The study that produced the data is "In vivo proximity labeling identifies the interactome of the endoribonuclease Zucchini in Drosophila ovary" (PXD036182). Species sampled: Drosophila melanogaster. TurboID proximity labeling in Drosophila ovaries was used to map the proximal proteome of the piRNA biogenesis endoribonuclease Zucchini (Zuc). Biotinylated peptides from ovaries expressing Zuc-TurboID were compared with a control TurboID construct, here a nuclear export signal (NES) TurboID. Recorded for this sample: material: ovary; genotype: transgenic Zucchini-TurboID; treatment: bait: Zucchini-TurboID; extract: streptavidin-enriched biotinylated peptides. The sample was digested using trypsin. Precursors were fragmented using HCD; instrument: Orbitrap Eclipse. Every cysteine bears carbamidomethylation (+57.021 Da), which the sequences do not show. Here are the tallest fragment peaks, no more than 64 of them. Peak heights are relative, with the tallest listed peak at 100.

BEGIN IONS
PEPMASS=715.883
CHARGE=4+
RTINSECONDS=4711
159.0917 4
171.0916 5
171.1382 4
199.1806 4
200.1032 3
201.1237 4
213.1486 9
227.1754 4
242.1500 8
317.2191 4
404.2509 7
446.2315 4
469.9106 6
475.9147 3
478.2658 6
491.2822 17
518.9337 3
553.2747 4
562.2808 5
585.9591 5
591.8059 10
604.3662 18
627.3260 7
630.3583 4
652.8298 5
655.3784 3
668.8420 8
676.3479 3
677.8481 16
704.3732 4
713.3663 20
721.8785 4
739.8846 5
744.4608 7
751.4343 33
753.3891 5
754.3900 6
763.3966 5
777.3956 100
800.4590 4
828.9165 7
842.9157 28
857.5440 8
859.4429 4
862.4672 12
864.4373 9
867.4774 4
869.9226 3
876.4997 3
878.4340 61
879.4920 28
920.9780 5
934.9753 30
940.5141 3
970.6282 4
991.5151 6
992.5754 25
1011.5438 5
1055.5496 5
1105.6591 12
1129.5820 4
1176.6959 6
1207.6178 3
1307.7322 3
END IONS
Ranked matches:
1) LRPDRVAMQDATAQMALLQFISSGLK (0.99)
Mods: none; Formula: C124H210N36O37S2; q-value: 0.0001; Taxon: Drosophila melanogaster; Observed mass: 2859.503 Da; Residues whose order the peaks leave open: L1-D10, G24-K26
Peak annotations:
- b14++, 777.3956
- b16++, 878.4340
- y7, 751.4343
- b17++, 934.9753
- b15++, 842.9157
- y8, 879.4920
- y9, 992.5754
- b13++, 713.3663
- y6, 604.3662
- y5, 491.2822
- b12++, 677.8481
- y10, 1105.6591
- y8-NH3, 862.4672
- b10++, 591.8059
- LQ internal, 242.1500
- b12-H2O++, 668.8420
- b11++, 627.3260
- y4, 404.2509
- y11, 1176.6959
- b18++, 991.5151
- b19++, 1055.5496
- b16+++, 585.9591
- b15+++, 562.2808
- y3, 317.2191
- LL-CO internal, 199.1806
- IS internal, 201.1237
- LL internal, 227.1754
- AQ internal, 200.1032
- b13+++, 475.9147
- b16-NH3++, 869.9226
- y12, 1307.7322